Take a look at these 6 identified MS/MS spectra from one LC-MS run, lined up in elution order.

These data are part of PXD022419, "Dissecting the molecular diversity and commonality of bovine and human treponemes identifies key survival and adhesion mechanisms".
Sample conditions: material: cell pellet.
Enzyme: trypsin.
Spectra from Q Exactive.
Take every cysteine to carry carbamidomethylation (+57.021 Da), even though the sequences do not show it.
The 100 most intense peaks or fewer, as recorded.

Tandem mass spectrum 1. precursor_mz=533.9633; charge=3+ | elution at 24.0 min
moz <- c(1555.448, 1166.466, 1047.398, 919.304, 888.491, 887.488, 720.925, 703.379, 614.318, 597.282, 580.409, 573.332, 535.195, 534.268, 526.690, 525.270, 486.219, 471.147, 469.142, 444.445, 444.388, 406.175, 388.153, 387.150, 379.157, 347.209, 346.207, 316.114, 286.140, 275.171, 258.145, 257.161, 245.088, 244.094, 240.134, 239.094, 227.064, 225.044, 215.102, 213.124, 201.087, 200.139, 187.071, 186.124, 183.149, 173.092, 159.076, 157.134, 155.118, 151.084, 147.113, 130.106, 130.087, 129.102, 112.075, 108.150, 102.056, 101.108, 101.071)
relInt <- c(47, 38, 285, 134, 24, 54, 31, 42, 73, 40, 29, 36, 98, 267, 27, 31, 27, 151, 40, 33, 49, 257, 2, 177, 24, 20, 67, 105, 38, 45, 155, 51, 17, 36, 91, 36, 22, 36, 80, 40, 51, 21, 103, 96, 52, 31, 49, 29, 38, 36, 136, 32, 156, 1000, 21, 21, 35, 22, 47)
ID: KVDAEAVGKENIAQK [90%]
Annotated peaks:
101.071	imm. Q
101.108	a1
102.056	imm. E
129.102	y1-18
130.087	y1-17
130.106	y1-18 isotope
147.113	y1
257.161	y2-18
258.145	y2-17
275.171	y2
346.207	y3
347.209	y3 isotope
525.270	b5-18
573.332	y5
597.282	b6-17
614.318	b6
887.488	y8
888.491	y8 isotope

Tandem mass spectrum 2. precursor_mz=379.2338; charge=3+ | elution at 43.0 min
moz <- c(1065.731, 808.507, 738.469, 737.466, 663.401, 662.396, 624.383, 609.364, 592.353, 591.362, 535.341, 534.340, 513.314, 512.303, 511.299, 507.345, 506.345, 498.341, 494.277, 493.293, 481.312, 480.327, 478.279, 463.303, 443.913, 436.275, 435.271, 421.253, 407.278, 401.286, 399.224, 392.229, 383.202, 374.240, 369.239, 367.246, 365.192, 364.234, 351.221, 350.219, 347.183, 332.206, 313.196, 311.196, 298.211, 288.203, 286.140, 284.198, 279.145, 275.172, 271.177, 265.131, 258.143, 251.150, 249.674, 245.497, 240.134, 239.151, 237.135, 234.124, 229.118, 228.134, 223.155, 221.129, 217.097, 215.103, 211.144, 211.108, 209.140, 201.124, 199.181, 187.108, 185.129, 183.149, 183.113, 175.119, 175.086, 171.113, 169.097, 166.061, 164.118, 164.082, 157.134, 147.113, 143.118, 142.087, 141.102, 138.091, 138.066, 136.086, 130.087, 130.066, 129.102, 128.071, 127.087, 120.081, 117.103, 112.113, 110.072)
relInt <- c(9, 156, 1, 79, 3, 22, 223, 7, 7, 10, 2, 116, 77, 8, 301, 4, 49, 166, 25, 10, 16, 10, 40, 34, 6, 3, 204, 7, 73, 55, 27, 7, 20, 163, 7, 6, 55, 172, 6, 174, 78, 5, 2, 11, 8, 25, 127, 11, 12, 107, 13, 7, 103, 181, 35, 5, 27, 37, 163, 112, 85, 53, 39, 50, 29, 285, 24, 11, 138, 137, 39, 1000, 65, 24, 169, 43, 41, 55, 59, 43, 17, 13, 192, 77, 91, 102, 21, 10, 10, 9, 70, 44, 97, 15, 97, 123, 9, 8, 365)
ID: LDVAIIHVQK [99%]
Annotated peaks:
110.072	imm. H
129.102	y1-18
130.087	y1-17
138.091	y2^2+
147.113	y1
201.124	a2
211.108	b2-18
229.118	b2
258.143	y2-17
275.172	y2
284.198	VAI internal
286.140	DVA internal
298.211	AII internal
350.219	IHV internal
351.221	IHV internal isotope
364.234	IIH internal
365.192	HVQ internal
369.239	y6^2+
374.240	y3
399.224	b4
435.271	AIIH internal
436.275	AIIH internal isotope
463.303	IIHV internal
478.279	IHVQ internal
494.277	y4-17
511.299	y4
512.303	y4 isotope
624.383	y5
737.466	y6
738.469	y6 isotope
808.507	y7

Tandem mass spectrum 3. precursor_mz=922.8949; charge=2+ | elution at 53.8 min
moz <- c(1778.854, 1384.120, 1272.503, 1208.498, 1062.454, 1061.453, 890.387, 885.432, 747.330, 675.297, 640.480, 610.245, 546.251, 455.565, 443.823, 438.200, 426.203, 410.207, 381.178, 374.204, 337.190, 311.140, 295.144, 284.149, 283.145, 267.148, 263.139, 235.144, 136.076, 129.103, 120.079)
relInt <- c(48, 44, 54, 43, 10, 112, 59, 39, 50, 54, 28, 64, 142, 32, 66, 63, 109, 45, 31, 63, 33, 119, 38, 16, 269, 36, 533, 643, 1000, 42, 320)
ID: YVYFFGNGSAEGDGSM(+15.99)K [90%]
Annotated peaks:
120.079	imm. F
129.103	y1-18
136.076	imm. Y
235.144	a2
263.139	b2
267.148	FF-28 internal
283.145	YF-28 internal
284.149	YF-28 internal isotope
295.144	FF internal
311.140	YF internal
374.204	y4-64
381.178	y3
410.207	VYF internal
426.203	b3
438.200	y4
546.251	y6-64
610.245	y6
1272.503	y13

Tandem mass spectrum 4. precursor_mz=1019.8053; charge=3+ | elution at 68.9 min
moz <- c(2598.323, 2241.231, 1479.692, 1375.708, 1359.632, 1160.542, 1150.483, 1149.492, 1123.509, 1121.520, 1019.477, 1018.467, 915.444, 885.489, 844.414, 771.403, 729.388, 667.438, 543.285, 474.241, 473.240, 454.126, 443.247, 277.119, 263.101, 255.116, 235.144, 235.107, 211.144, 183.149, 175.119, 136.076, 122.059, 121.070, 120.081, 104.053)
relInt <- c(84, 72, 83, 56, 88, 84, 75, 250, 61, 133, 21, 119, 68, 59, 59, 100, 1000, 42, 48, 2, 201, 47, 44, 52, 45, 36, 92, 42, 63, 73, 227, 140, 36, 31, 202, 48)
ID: RLSGELDSCMPLFDFESGTADPAATVDR [90%]
Annotated peaks:
104.053	imm. M
120.081	imm. F
175.119	y1
183.149	PL-28 internal
211.144	PL internal
235.107	FD-28 internal
263.101	FD internal
277.119	FE internal
473.240	y4-17
474.241	y4-17 isotope
543.285	b5
729.388	y7
771.403	b7
844.414	y8
915.444	y9
1149.492	b10
1160.542	y12
1359.632	b12

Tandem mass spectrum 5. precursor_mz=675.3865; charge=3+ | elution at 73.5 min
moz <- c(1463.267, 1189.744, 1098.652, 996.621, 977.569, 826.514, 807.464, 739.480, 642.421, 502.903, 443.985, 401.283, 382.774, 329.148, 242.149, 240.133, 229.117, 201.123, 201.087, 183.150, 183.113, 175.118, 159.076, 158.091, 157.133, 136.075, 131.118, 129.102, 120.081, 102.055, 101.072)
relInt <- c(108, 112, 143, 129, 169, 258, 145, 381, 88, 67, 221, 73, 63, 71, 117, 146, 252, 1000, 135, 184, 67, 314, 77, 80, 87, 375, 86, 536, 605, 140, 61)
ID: DILQEAEKTGLSPLQLIR [90%]
Annotated peaks:
101.072	imm. Q
102.055	imm. E
158.091	y1-17
159.076	TG internal
175.118	y1
201.087	EA internal
201.123	a2
229.117	b2
242.149	LQ internal
401.283	y3
642.421	y5
739.480	y6
826.514	y7
996.621	y9

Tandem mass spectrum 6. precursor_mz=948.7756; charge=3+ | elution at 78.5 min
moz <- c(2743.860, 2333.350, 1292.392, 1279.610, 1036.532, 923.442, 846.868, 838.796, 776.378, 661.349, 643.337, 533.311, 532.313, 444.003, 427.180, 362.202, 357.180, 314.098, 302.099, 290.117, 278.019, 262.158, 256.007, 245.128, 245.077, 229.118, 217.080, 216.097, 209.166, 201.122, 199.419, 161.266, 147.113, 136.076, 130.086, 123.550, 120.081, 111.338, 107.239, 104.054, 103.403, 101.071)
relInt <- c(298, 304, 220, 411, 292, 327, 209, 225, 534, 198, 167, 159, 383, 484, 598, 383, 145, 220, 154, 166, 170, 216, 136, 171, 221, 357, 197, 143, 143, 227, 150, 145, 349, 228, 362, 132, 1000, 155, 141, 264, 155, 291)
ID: LDESLCSPFTGMQVNELFDEGLSQK [90%]
Annotated peaks:
101.071	imm. Q
104.054	imm. M
120.081	imm. F
130.086	y1-17
147.113	y1
201.122	a2
216.097	SQ internal
217.080	ES internal
229.118	b2
245.077	DE internal
245.128	PF internal
290.117	TGM internal
302.099	DEG internal
362.202	y3
427.180	b4-18
532.313	y5
533.311	y5 isotope
643.337	y6-18
661.349	y6
776.378	y7
923.442	y8
1036.532	y9
1279.610	y11